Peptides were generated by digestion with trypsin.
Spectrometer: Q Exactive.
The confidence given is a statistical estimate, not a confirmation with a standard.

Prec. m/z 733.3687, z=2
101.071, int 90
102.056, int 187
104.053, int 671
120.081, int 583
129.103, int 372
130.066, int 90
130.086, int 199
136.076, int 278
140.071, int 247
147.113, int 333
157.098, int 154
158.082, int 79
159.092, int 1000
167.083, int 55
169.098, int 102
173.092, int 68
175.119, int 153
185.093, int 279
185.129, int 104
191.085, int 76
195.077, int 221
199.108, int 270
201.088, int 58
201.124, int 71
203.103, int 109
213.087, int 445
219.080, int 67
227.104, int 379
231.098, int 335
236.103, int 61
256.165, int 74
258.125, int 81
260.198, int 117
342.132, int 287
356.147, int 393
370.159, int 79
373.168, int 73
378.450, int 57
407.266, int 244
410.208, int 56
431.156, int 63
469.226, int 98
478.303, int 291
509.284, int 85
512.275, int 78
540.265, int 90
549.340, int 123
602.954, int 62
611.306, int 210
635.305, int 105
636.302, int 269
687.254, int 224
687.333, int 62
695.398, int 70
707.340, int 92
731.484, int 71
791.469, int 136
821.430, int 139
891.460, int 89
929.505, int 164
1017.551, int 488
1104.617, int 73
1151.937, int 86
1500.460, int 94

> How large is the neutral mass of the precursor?
Multiplying (m/z − 1.00728) by 2 gives a neutral mass of 1464.723 Da.

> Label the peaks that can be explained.
147.113 → y1 +K
260.198 → y2 +L
407.266 → y3 +F
478.303 → y4 +A
549.340 → y5 +A
791.469 → y7 +EL
509.284 → y9^2 +PE
231.098 → b2 +ET
129.103 → y1-18
130.086 → y1-17
213.087 → b2-18
431.156 → b4-18
102.056 → a1
203.103 → a2
256.165 → internal LAA
356.147 → internal PEE
540.265 → internal PEELA
611.306 → internal PEELAA
104.053 → immonium M
120.081 → immonium F

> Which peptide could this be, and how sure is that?
ETMSPEELAAFLK 0.99

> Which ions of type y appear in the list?
y1, y2, y3, y4, y5, y7 and y9.